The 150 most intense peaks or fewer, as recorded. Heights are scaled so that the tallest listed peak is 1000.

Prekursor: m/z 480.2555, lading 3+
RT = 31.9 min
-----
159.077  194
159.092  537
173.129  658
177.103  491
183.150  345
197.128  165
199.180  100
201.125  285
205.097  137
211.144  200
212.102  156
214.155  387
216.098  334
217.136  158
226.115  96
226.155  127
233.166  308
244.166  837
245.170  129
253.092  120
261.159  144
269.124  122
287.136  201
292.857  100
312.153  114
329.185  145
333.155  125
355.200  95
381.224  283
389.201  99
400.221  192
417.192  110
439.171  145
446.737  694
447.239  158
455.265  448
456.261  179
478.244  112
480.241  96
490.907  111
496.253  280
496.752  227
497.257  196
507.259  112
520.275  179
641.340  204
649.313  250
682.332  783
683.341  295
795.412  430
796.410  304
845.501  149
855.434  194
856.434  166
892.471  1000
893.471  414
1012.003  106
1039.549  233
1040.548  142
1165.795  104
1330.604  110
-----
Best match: ASQIFPLWDHPK
Posterior probability: 0.99
Modified residues: none
Chemical formula: C69H99N17O17
Calculated mass: 1437.7405 Da
Error: +2.9 ppm
Bonds covered: 9 of 11
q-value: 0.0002
Fragment assignments: b2 = 159.077 | imm W = 159.092 | internal PL-CO = 183.150 | internal PL = 211.144 | internal SQ = 216.098 | y2-H2O = 226.155 | internal IF-CO = 233.166 | y2 = 244.166 | y2 iso1 = 245.170 | internal DH = 253.092 | internal IF = 261.159 | b3-H2O = 269.124 | b3 = 287.136 | internal SQI = 329.185 | y5-NH3++ = 333.155 | y3 = 381.224 | b4 = 400.221 | internal WDH = 439.171 | y7++ = 446.737 | y7++ iso1 = 447.239 | y4-H2O = 478.244 | y4 = 496.253 | y4 iso1 = 497.257 | y8++ = 520.275 | internal PLWDH = 649.313 | y5 = 682.332 | y5 iso1 = 683.341 | y6 = 795.412 | y6 iso1 = 796.410 | y7 = 892.471 | y7 iso1 = 893.471 | y8 = 1039.549 | y8 iso1 = 1040.548

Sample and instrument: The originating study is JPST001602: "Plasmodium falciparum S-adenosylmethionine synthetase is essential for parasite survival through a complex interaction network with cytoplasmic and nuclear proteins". Sample conditions: organism: Plasmodium falciparum; strain: NF54; extract: streptavidin pull-down of biotinylated proteins; method: nanoLC-MS/MS Orbitrap Exploris 480 DDA positive mode. Digestion: trypsin. Fragmented by HCD.